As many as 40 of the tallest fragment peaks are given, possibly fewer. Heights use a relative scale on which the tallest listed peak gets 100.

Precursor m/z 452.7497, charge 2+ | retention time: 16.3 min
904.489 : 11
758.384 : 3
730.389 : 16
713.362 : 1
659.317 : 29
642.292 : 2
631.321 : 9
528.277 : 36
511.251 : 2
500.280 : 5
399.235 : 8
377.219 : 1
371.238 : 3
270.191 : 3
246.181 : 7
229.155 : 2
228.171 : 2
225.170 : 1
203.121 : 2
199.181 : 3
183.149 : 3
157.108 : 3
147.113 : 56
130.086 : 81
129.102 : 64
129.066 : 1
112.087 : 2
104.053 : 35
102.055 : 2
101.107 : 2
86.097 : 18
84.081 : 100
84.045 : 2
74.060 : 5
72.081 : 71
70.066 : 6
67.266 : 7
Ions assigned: 147.113 [y1] | 246.181 [y2] | 377.219 [y3] | 270.191 [b2] | 399.235 [b3] | 528.277 [b4] | 659.317 [b5] | 758.384 [b6] | 129.102 [y1-H2O] | 130.086 [y1-NH3] | 228.171 [y2-H2O] | 229.155 [y2-NH3] | 511.251 [b4-NH3] | 642.292 [b5-NH3] | 371.238 [a3] | 500.280 [a4] | 631.321 [a5] | 730.389 [a6] | 904.489 [parent] | 72.081 [imm(V)] | 84.045 [imm(E-H2O)] | 84.081 [imm(K-NH3)] | 86.097 [imm(L/I)] | 101.107 [imm(K)] | 102.055 [imm(E)] | 104.053 [imm(M)] | 112.087 [imm(R-NH3)]
Candidate sequences:
1. RLEEMVK (99%)
Elemental formula: C38H69N11O12S | Error: +0.1 ppm | Share of listed intensity explained: 95% | Observed mass: 903.485 Da

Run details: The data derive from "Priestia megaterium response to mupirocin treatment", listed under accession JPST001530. The biological source of the sample is Priestia megaterium NBRC 15308 = ATCC 14581. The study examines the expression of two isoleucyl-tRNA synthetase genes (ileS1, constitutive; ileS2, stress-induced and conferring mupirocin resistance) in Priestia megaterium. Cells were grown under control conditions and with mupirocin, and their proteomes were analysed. Sample conditions: strain: NBRC 15308 (ATCC 14581). The digesting enzyme was trypsin. Source instrument: Q Exactive.